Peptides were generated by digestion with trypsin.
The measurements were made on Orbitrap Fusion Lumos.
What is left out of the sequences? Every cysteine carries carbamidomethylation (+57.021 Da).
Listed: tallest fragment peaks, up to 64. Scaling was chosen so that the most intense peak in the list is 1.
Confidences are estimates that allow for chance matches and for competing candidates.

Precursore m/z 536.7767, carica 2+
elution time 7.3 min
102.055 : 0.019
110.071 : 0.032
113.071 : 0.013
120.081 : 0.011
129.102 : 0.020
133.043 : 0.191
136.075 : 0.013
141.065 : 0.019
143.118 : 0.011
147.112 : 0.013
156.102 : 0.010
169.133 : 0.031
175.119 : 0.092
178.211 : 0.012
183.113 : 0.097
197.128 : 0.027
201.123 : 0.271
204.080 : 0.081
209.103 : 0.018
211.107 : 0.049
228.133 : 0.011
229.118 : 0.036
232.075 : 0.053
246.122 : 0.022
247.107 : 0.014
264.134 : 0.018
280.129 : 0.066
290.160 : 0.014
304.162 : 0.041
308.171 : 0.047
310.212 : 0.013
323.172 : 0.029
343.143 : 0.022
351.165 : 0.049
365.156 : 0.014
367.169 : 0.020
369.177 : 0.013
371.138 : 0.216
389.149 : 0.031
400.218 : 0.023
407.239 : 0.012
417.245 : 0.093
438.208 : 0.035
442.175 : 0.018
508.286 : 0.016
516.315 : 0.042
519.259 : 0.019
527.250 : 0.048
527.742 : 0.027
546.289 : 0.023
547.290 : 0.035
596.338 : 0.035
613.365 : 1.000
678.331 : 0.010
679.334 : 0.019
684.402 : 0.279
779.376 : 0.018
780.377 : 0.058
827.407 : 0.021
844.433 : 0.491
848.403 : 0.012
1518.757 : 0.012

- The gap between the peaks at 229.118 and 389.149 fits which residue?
  A difference of 160.031 is observed; it matches cysteine (C) with carbamidomethylation, residue mass 160.031.

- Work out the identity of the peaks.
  [(175.119, "y1 +R"), (304.162, "y2 +E"), (417.245, "y3 +I"), (516.315, "y4 +V"), (613.365, "y5 +P"), (684.402, "y6 +A"), (844.433, "y7 +C"), (229.118, "b2 +EV"), (389.149, "b3 +C"), (400.218, "y3-NH3"), (596.338, "y5-NH3"), (827.407, "y7-NH3"), (211.107, "b2-H2O"), (371.138, "b3-H2O"), (442.175, "b4-H2O"), (102.055, "a1"), (201.123, "a2"), (169.133, "PV-CO internal"), (197.128, "PV internal"), (204.080, "CA-CO internal"), (232.075, "CA internal"), (310.212, "PVI internal"), (133.043, "immonium C(cam)")]

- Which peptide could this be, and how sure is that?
  EVCAPVIER [near certain, 99%]

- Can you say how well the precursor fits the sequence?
  theoretical_mz=536.7764; error=+0.5 ppm.

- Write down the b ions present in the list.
  b2 and b3.